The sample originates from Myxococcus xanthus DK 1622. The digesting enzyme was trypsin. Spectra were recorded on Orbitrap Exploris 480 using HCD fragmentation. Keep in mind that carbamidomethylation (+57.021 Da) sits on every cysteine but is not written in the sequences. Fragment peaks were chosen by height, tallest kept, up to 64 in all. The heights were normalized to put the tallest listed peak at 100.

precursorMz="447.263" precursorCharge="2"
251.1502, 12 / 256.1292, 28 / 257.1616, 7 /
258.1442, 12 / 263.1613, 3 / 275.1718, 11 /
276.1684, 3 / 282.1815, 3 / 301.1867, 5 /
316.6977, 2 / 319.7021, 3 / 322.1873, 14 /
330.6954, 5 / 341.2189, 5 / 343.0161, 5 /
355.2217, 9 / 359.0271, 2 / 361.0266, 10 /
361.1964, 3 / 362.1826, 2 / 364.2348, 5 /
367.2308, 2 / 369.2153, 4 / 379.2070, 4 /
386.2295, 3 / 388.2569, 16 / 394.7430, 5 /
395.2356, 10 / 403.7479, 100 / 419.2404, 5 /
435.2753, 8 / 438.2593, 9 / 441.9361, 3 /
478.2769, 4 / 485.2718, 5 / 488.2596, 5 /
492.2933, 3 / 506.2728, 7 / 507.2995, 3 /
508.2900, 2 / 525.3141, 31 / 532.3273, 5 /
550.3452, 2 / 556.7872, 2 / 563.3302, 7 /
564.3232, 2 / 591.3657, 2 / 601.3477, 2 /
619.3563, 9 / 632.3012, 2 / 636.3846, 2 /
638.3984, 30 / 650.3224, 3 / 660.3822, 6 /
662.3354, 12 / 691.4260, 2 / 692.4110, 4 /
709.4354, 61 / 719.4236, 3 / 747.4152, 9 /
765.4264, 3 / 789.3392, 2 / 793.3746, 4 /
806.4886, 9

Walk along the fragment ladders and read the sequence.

Precursor at m/z 447.263 and 2+, hence neutral mass 892.511 Da.

y series from the C-terminal end, starting value H2O + H+ (19.018):
y2 275.1718: +256.1540 = a gap consistent with K + Q
y3 388.2569: +113.0851 = L/I
y4 525.3141: +137.0572 = H
y5 638.3984: +113.0843 = L/I
y6 709.4354: +71.0370 = A
y7 806.4886: +97.0532 = P
What remains between the final y ion and the whole peptide (MH+)? 87.03 = S

b series from the N-terminal end, starting value H+ (1.007):
b 256.1292: +255.1219 = unidentified residues
b 369.2153: +113.0861 = L/I
b 506.2728: +137.0575 = H
b 619.3563: +113.0835 = L/I
b 747.4152: +128.0589 = Q
How far from the last b ion to MH+ minus water? 128.09 = K

The matched sequence, SPALHLQK, has a theoretical mass of 892.513 Da. These steps cannot tell L from I.

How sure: high
What each peak is: 251.1502 -> internal-LH | 256.1292 -> b3 | 257.1616 -> y2-H2O | 258.1442 -> y2-NH3 | 263.1613 -> y4^2 | 275.1718 -> y2 | 282.1815 -> internal-PAL | 319.7021 -> y5^2 | 322.1873 -> internal-ALH | 341.2189 -> a4 | 355.2217 -> y6^2 | 364.2348 -> internal-LHL | 369.2153 -> b4 | 379.2070 -> internal-HLQ | 388.2569 -> y3 | 395.2356 -> y7-NH3^2 | 403.7479 -> y7^2 | 419.2404 -> internal-PALH | 438.2593 -> precursor-H2O^2 | 478.2769 -> a5 | 488.2596 -> b5-H2O | 492.2933 -> internal-LHLQ | 506.2728 -> b5 | 508.2900 -> y4-NH3 | 525.3141 -> y4 | 532.3273 -> internal-PALHL | 591.3657 -> a6 | 601.3477 -> b6-H2O | 619.3563 -> b6 | 638.3984 -> y5 | 660.3822 -> internal-PALHLQ | 692.4110 -> y6-NH3 | 709.4354 -> y6 | 719.4236 -> a7 | 747.4152 -> b7 | 806.4886 -> y7